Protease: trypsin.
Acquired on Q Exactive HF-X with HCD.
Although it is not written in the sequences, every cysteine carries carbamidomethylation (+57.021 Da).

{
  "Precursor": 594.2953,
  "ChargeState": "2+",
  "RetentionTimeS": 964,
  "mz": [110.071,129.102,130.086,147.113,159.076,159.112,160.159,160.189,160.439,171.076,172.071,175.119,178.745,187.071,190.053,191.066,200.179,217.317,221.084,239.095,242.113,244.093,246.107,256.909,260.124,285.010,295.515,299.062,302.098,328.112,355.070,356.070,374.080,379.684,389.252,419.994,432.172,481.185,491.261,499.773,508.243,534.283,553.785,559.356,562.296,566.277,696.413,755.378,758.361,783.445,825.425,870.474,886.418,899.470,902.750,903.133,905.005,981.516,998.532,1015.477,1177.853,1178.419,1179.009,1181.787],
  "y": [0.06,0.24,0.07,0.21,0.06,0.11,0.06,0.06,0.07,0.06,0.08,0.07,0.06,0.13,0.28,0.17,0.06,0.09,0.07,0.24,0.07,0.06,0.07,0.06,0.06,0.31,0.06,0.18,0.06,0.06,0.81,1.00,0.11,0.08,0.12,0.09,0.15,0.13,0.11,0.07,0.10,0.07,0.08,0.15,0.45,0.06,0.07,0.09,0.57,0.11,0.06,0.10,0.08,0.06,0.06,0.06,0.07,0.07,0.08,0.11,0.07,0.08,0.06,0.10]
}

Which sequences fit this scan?
(ac)-M(ox)QSSHGLK(gg)K (high)

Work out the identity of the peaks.
immonium H at 110.071, y(1)-H2O+ at 129.102, y(1)-NH3+ at 130.086, y(1)+ at 147.113, b(1)+ at 190.053, y(2)+ at 389.252, y(8)-NH3++ at 491.261, y(8)++ at 499.773, y(4)+ at 559.356, precursor-CH4SO++ at 562.296, y(5)+ at 696.413, y(6)+ at 783.445, y(7)+ at 870.474, y(8)-NH3+ at 981.516, y(8)+ at 998.532

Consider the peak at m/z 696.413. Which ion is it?
What appears at m/z 696.413 is y(5)+, namely the last 5 residues (HGLKK), charge 1+.

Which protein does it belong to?
Synaptic vesicle transporter SVOP and related transporters (Major facilitator superfamily) (A0A0F7SPV3), residues 1 to 9.